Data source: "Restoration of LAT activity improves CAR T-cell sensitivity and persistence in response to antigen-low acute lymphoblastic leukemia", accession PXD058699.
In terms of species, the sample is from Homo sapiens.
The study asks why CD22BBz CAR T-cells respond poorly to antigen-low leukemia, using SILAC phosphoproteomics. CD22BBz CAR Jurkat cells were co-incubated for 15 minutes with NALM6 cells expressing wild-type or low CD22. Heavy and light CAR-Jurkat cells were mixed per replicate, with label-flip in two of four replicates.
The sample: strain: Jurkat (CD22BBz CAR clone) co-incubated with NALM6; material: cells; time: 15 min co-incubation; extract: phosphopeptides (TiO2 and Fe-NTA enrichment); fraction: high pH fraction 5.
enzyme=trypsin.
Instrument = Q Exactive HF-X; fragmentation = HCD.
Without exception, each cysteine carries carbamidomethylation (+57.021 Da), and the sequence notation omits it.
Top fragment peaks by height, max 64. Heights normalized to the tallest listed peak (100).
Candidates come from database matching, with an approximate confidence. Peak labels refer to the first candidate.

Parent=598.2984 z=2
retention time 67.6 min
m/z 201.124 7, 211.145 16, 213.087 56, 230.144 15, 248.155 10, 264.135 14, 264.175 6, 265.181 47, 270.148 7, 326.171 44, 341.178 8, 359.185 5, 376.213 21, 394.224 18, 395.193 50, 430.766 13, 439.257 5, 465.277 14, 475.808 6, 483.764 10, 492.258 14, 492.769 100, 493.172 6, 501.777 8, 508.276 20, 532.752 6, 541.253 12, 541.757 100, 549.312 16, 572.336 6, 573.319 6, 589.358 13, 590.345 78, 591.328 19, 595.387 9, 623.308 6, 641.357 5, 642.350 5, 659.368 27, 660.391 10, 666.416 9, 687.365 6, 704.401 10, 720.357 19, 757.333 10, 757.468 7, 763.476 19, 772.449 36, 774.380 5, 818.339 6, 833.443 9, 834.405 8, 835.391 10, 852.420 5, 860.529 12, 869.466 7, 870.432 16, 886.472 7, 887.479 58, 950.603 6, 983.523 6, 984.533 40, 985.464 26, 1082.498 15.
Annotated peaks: 265.181 (y(2) +NK(+4.03)), 394.224 (y(3) +E), 590.345 (y(5) +PV), 870.432 (y(7) +LS(+79.97)), 985.464 (y(8) +D), 1082.498 (y(9) +P), 541.757 (y(9)(2+)), 211.145 (b(2) +LP), 326.171 (b(3) +D), 439.257 (b(4) +L), 248.155 (y(2)-NH3), 376.213 (y(3)-H2O), 572.336 (y(5)-H2O), 573.319 (y(5)-NH3), 659.368 (y(6)-H3PO4), 772.449 (y(7)-H3PO4), 852.420 (y(7)-H2O), 887.479 (y(8)-H3PO4), 984.533 (y(9)-H3PO4), 492.769 (y(9)-H3PO4(2+)), 532.752 (y(9)-H2O(2+)), 508.276 (b(5)-H3PO4), 704.401 (b(7)-H3PO4), 833.443 (b(8)-H3PO4), 549.312 (parent-H3PO4(2+)), 213.087 (int. PD), 493.172 (int. PDLS(+79.97))
Peptide: LPDLS(+79.97)PVENK(+4.03) (0.99)
Modified residues: phosphorylation on S5 and a SILAC label on K10; Theoretical neutral mass: 1194.5835 Da; Precursor mass error: -1.1 ppm; Share of listed intensity explained: 67%; Protein's organism: Homo sapiens; Stretches of unproven order: P6-V7, N9-K10